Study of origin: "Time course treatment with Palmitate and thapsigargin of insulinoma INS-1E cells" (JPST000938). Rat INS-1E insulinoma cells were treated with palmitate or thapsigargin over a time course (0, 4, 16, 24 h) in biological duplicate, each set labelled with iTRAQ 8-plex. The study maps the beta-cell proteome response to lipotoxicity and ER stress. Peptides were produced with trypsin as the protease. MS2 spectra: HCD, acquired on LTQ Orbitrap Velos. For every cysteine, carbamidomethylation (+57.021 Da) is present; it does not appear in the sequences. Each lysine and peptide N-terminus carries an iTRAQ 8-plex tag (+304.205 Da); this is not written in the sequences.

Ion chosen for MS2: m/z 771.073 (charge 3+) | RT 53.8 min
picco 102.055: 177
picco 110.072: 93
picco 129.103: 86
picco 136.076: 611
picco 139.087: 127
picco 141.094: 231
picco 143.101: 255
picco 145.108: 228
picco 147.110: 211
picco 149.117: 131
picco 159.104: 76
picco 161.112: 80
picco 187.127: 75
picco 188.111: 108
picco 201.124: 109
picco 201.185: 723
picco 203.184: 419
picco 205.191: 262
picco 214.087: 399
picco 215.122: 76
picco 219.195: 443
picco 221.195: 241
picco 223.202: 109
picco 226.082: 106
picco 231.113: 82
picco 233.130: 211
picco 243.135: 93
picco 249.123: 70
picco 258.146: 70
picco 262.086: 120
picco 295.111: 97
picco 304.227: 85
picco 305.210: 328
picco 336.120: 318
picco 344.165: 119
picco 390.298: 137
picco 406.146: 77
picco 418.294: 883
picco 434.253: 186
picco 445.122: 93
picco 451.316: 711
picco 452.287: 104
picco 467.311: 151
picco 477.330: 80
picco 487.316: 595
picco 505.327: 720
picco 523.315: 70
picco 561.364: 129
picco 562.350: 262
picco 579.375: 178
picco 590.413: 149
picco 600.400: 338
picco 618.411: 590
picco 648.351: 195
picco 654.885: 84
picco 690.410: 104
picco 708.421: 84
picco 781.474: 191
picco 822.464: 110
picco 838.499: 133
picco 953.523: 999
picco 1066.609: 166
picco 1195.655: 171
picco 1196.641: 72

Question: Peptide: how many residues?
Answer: Number of residues: 14.

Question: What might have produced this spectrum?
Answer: LSIYGDLEFM[Oxidation]NEQK (very strong, 99%)

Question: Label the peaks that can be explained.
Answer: E immonium = 102.055, Y immonium = 136.076, internal-SI = 201.124, internal-LE = 243.135, internal-M[Oxidation]N = 262.086, internal-FM[Oxidation] = 295.111, whole tag = 305.210, internal-YGD = 336.120, a1 = 390.298, b1 = 418.294, y1 = 451.316, a2 = 477.330, b2-H2O = 487.316, b2 = 505.327, y2-H2O = 561.364, y2-NH3 = 562.350, y2 = 579.375, a3 = 590.413, b3-H2O = 600.400, b3 = 618.411, y3-H2O = 690.410, y3 = 708.421, b4 = 781.474, y4 = 822.464, b5 = 838.499, b6 = 953.523, b7 = 1066.609, b8 = 1195.655, b8 M+1 = 1196.641

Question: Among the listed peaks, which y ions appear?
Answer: y1, y2, y3 and y4.